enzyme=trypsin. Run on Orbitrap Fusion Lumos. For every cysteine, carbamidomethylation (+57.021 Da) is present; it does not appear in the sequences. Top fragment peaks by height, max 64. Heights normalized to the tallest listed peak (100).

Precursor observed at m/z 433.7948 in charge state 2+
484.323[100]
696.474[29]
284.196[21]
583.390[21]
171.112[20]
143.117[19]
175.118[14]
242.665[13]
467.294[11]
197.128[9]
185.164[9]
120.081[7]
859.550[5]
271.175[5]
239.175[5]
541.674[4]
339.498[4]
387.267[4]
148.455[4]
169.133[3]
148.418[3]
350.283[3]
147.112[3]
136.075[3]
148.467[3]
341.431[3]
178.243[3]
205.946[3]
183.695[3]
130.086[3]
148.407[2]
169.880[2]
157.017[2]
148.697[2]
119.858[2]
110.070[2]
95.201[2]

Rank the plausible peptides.
GLLVPVLR (confident)

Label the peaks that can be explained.
m/z 143.117: a(2)
m/z 169.133: internal VP-CO
m/z 171.112: b(2)
m/z 175.118: y(1)
m/z 197.128: internal VP
m/z 242.665: y(4)(2+)
m/z 271.175: y(2)-NH3
m/z 284.196: b(3)
m/z 387.267: y(3)
m/z 467.294: y(4)-NH3
m/z 484.323: y(4)
m/z 583.390: y(5)
m/z 696.474: y(6)

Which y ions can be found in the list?
y1, y3, y4, y5 and y6.